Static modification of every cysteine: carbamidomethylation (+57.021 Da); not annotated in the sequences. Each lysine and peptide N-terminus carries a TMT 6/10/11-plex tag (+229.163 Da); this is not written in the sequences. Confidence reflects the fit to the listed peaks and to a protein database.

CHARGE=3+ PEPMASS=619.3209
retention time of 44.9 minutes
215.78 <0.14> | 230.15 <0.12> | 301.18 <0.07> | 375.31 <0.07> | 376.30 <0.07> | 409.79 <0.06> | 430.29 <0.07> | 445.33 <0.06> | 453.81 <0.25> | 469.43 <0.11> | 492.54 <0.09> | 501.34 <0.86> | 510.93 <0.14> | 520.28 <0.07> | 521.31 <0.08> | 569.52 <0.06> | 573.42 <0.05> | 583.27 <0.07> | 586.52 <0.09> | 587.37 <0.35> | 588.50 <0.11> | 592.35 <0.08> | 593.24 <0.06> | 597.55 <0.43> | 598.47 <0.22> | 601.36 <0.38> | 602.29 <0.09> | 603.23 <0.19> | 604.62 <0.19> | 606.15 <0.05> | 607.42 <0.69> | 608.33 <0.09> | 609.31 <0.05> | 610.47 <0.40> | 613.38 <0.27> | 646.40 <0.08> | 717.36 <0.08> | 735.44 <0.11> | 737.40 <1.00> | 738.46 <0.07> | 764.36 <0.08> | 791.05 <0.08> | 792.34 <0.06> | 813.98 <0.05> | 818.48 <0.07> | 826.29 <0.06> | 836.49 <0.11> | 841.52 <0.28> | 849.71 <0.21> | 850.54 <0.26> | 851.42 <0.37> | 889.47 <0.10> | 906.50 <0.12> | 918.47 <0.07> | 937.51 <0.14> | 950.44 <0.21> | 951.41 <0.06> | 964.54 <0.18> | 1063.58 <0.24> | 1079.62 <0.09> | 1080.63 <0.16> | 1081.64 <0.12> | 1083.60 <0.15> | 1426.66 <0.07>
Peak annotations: 215.78 is y3²⁺ | 301.18 is a1 | 430.29 is y3 | 453.81 is y7²⁺ | 492.54 is b2 | 510.93 is y8²⁺ | 606.15 is b8²⁺ | 607.42 is b3 | 608.33 is b3 M+1 | 613.38 is precursor-H2O³⁺ | 646.40 is y5 | 717.36 is b4-H2O | 735.44 is b4 | 764.36 is y12²⁺ | 792.34 is y6-NH3 | 818.48 is b5-H2O | 836.49 is b5 | 841.52 is b12²⁺ | 889.47 is y7-NH3 | 906.50 is y7 | 950.44 is b6 | 951.41 is b6 M+1 | 1426.66 is b10
Leading candidate: VYDQTNPYTDVRR - confident
Modifications: only the fixed ones
Calculated mass: 1854.9427 Da
Precursor error: -1.0 ppm
Share of listed intensity explained: 30%
Protein: Ubiquitin carboxyl-terminal hydrolase 24 (USP24, Q9UPU5)
Neutral mass: 1854.941 Da

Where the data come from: The biological material was derived from Homo sapiens. Experimental condition: fraction: 17. Peptides were generated by digestion with trypsin. Acquisition: CID on Orbitrap Fusion Lumos. Fragments were measured at unit resolution, so match them within 0.5 m/z.